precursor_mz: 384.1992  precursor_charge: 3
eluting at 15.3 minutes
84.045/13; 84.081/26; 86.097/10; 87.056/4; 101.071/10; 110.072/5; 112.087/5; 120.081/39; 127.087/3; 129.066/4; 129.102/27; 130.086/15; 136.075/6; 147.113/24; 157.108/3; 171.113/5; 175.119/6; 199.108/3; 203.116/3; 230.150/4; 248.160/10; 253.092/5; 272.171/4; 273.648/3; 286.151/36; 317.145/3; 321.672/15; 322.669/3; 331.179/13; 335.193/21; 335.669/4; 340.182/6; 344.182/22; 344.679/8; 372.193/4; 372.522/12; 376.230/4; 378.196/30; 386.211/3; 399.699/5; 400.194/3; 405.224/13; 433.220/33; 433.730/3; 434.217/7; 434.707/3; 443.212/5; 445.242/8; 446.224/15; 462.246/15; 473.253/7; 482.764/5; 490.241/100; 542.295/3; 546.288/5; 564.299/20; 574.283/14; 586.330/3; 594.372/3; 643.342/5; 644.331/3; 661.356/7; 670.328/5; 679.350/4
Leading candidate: REFGPTQSTK
Confidence: 99%
PTMs: none | Elemental formula: C49H79N15O17 | Mass error: -1.8 ppm | Explained intensity: 75% | Cleavages seen: 7 of 9 | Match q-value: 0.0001
Annotation: 84.045 [imm E-H2O], 84.081 [imm K-NH3], 101.071 [imm Q], 112.087 [imm R-NH3], 120.081 [imm F], 129.102 [y1-H2O], 130.086 [y1-NH3], 147.113 [y1], 171.113 [int PT-CO], 199.108 [int PT], 230.150 [y2-H2O], 248.160 [y2], 273.648 [y5-H2O++], 286.151 [b2], 317.145 [int TQS], 322.669 [y6-NH3++], 331.179 [y6++], 335.193 [y3], 335.669 [b6-H2O++], 378.196 [parent-H2O+++], 399.699 [b7-H2O++], 400.194 [b7-NH3++], 405.224 [a3], 433.220 [b3], 443.212 [b8-H2O++], 445.242 [y4-H2O], 446.224 [y4-NH3], 462.246 [a4], 490.241 [b4], 546.288 [y5-H2O], 564.299 [y5], 643.342 [y6-H2O], 644.331 [y6-NH3], 661.356 [y6], 670.328 [b6-H2O]

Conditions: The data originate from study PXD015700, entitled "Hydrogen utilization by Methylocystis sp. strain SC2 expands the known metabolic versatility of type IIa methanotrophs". In terms of species, the sample is from Methylocystis hydrogenophila. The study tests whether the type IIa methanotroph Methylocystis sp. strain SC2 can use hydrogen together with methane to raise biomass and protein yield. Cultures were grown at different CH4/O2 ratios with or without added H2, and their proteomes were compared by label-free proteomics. The sample: strain: SC2; material: cells. Proteolysis: trypsin. Instrument: Q Exactive.